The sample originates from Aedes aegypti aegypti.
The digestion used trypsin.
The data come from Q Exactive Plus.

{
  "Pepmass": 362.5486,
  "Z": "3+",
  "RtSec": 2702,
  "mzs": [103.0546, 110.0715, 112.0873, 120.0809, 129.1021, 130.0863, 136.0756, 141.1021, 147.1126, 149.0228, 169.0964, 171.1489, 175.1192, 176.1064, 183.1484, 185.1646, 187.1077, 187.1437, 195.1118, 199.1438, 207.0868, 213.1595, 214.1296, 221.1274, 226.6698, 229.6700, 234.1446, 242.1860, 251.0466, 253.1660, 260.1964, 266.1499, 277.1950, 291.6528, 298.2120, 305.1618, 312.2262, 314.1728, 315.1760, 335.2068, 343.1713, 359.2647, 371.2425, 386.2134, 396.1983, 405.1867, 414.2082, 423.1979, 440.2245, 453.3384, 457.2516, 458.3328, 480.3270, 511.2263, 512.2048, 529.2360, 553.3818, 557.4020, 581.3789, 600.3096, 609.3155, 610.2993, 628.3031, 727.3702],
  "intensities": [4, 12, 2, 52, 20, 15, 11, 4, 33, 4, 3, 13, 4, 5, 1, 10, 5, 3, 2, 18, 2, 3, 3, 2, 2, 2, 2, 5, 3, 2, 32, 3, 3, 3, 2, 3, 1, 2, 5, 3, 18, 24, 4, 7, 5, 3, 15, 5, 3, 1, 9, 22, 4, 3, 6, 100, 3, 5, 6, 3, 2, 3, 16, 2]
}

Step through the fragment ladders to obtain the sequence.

A neutral mass of 1084.624 Da follows from the precursor at m/z 362.5486 with charge 3+.

y ions in order from the C-terminus, measured from water plus a proton (19.018):
y1 147.1126: +128.0948 = K
y2 260.1964: +113.0838 = L/I
y3 359.2647: +99.0683 = V
y4 458.3328: +99.0681 = V
y5 557.4020: +99.0692 = V
Spacing between the final y ion and MH+: 528.23 = an open gap

b series, read from the N-terminus, beginning at a proton (1.007):
b2 214.1296: +213.1223 = perhaps G + R, or N + V (order unknown)
b3 343.1713: +129.0417 = E
b4 414.2082: +71.0369 = A
b5 529.2360: +115.0278 = D
b6 628.3031: +99.0671 = V
b7 727.3702: +99.0671 = V
Remainder from the last b ion to MH+ minus water: 340.25 = an open gap

What the steps support is {213.1223}EADVVVLK; they leave the rest open. Leu and Ile weigh the same, so both are written L.

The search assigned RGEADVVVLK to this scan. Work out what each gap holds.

213.1223 = RG (calculated 213.123)
The peptide's calculated mass is 1084.624 Da.

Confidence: 0.99
Annotated peaks:
imm. R-NH3	112.09
y1-H2O	129.10
y1-NH3	130.09
y1	147.11
VV-CO internal	171.15
VL-CO internal	185.16
VV internal	199.14
VL internal	213.16
b2	214.13
y4²⁺	229.67
y2-H2O	242.19
y2	260.20
VVV internal	298.21
VVL internal	312.23
DVV internal	314.17
a3	315.18
b3	343.17
y3	359.26
a4	386.21
b4-H2O	396.20
b4	414.21
y4	458.33
b5-H2O	511.23
b5-NH3	512.20
b5	529.24
y5	557.40
a6	600.31
b6-H2O	610.30
b6	628.30
b7	727.37